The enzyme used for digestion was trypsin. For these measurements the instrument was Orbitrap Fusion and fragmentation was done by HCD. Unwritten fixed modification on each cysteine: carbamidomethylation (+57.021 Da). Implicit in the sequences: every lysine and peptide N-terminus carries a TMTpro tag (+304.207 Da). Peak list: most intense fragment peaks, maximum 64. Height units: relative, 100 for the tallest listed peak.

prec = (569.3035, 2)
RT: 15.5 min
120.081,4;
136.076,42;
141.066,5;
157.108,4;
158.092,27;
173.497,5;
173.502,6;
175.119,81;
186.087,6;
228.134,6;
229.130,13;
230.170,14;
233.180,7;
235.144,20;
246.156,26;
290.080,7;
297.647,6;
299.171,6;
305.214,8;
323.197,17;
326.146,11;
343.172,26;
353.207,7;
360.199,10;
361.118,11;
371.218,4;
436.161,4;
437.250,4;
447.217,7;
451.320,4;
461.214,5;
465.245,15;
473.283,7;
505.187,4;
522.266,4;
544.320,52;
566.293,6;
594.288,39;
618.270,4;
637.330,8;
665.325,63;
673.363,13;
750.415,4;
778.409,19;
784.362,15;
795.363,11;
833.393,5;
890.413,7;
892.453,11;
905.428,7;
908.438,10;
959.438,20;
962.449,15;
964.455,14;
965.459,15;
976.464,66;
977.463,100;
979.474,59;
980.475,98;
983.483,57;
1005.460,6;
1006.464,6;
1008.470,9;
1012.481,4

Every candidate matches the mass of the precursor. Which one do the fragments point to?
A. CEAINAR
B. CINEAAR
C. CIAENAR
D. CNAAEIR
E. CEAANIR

A = CEAINAR. For the b and y ions, the match counts are 11 for A, 5 for B, 7 for C, 3 for D and 7 for E.

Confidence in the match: confident, 99%
Annotated peaks: 175.119: y1, 246.156: y2, 360.199: y3, 473.283: y4, 544.320: y5, 673.363: y6, 465.245: b1, 594.288: b2, 665.325: b3, 778.409: b4, 892.453: b5, 157.108: y1-H2O, 158.092: y1-NH3, 229.130: y2-NH3, 343.172: y3-NH3, 437.250: a1, 566.293: a2, 637.330: a3, 750.415: a4, 299.171: internal AIN, 305.214: whole tag